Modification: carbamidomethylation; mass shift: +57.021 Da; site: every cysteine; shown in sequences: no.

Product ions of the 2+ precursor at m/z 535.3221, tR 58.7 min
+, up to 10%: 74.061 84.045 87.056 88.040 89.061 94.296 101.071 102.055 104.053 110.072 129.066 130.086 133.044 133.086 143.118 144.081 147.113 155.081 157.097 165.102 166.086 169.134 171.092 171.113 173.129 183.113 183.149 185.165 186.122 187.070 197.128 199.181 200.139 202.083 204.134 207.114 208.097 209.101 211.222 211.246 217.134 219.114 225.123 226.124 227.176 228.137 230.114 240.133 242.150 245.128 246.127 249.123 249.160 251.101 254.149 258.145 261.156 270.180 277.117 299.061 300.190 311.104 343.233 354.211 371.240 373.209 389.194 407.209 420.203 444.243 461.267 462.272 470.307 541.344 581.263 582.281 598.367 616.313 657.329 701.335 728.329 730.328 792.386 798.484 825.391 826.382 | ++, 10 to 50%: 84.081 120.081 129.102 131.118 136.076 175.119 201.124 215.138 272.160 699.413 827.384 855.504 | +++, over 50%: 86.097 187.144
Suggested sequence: TLGVTQVPVR
Est. probability: 0.99
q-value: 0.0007
Residues whose order the peaks leave open: T1-L2, V4-T5, V7-V9
Labelled peaks:
175.119  y1
470.307  y4
598.367  y5
798.484  y7
855.504  y8
215.138  b2
272.160  b3
354.211  y3-NH3
197.128  b2-H2O
254.149  b3-H2O
74.061  a1
187.144  a2
129.102  internal GV-CO
143.118  internal LG-CO
157.097  internal GV
171.113  internal LG
173.129  internal VT-CO
183.113  internal VT-H2O
200.139  internal QV-CO
201.124  internal VT
228.137  internal QV
230.114  internal TQ
240.133  internal GVT-H2O
258.145  internal GVT
270.180  internal LGV
84.045  Imm-Q-NH3
86.097  Imm-L/I
101.071  Imm-Q

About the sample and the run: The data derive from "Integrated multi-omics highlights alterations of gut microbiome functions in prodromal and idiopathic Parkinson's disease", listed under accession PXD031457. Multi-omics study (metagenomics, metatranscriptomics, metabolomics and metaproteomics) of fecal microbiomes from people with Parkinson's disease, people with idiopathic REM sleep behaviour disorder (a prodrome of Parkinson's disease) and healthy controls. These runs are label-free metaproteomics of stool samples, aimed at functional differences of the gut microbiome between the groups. Conditions of this sample: organism: human gut metagenome; material: feces. Peptides were generated by digestion with trypsin. The instrument used was Q Exactive HF.